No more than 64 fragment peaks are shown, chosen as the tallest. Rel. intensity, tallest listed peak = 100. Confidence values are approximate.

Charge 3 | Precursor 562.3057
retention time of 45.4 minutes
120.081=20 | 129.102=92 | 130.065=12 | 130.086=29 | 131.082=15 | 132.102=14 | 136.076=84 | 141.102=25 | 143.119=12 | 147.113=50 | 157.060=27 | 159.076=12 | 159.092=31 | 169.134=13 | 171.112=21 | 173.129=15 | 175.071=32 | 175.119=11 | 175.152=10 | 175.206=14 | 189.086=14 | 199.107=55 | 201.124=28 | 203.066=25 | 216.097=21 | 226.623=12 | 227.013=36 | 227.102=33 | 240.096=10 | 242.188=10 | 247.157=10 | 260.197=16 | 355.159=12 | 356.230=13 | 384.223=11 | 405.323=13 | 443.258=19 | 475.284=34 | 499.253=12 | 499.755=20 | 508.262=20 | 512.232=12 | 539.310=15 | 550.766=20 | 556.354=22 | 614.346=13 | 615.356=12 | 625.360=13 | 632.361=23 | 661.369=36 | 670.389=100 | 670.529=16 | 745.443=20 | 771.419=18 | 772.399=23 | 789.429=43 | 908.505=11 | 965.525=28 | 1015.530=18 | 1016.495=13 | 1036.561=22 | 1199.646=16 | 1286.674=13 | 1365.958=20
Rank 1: [Carbamidomethyl]-KGISLNPEQWSQLK - 0.50; K[Carbamidomethyl]GISLNPEQWSQLK - 0.20
Neutral mass: 1683.895 Da
Fragment annotation, assuming the first:
* 147.113 = y1+
* 260.197 = y2+
* 475.284 = y4+
* 661.369 = y5+
* 789.429 = y6+
* 1015.530 = y8+
* 508.262 = y8++
* 356.230 = b3+
* 443.258 = b4+
* 556.354 = b5+
* 670.389 = b6+
* 384.223 = b7++
* 129.102 = y1-H2O+
* 130.086 = y1-NH3+
* 242.188 = y2-H2O+
* 771.419 = y6-H2O+
* 772.399 = y6-NH3+
* 499.253 = y8-H2O++
* 499.755 = y8-NH3++
* 539.310 = b5-NH3+
* 355.159 = int PEQ
* 159.092 = Imm-W

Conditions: In terms of species, the sample is from Homo sapiens. Proteins were digested with trypsin. Fragmentation was carried out by HCD, with Orbitrap Exploris 480 as the instrument.